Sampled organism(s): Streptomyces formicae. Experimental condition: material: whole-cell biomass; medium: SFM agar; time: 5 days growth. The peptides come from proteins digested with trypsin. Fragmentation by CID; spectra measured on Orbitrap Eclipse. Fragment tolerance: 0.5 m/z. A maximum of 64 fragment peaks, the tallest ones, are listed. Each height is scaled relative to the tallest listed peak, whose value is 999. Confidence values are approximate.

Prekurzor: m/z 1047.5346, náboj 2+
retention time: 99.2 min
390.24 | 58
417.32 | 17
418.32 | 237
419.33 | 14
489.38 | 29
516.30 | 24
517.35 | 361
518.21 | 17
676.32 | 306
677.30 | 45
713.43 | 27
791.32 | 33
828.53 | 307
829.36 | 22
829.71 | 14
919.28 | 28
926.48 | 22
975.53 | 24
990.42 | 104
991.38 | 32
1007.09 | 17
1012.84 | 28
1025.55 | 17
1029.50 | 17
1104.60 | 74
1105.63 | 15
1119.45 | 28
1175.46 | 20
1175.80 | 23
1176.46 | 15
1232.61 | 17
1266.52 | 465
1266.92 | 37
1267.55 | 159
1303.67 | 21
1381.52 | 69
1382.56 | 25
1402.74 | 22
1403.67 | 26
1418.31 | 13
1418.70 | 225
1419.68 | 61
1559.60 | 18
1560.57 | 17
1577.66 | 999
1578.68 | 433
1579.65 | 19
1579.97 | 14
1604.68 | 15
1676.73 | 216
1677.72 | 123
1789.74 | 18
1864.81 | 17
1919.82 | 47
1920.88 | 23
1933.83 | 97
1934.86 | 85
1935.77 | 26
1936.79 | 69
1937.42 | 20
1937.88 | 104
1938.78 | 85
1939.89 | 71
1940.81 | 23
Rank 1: [+304.2071]-LVPVDFEAGADWWER, probability 99%
Modifications: a TMTpro tag on the N-terminus
Molecular formula: C92[13C]7H141N21[15N]2O27
Calculated monoisotopic mass: 2093.0543 Da
Precursor mass error: +0.2 ppm
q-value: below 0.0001
Source protein: S-adenosyl-L-methionine-dependent methyltransferase (KY5_0224, A0A291Q0X5)
Position in protein: 140-154
Species: Streptomyces formicae
Identified fragments: {"y(13)": 1577.66, "y(10)": 1266.52, "y(13) isotope": 1578.68, "b(2)": 517.35, "b(5)": 828.53, "y(4)": 676.32, "b(1)": 418.32, "b(11)": 1418.70, "y(14)": 1676.73, "y(14) isotope": 1677.72, "y(8)": 990.42, "b(7)": 1104.60, "y(11)": 1381.52, "b(11) isotope": 1419.68, "a(1)": 390.24, "b(14)": 1919.82, "y(4) isotope": 677.30, "y(5)": 791.32, "y(8) isotope": 991.38, "a(2)": 489.38, "y(9)": 1119.45, "y(7)": 919.28, "b(4)": 713.43, "y(11) isotope": 1382.56, "b(6)": 975.53, "b(14) isotope": 1920.88, "b(8)": 1175.80, "b(5) isotope": 829.36, "b(10)": 1303.67, "b(2) isotope": 518.21, "b(7) isotope": 1105.63, "b(1) isotope": 419.33}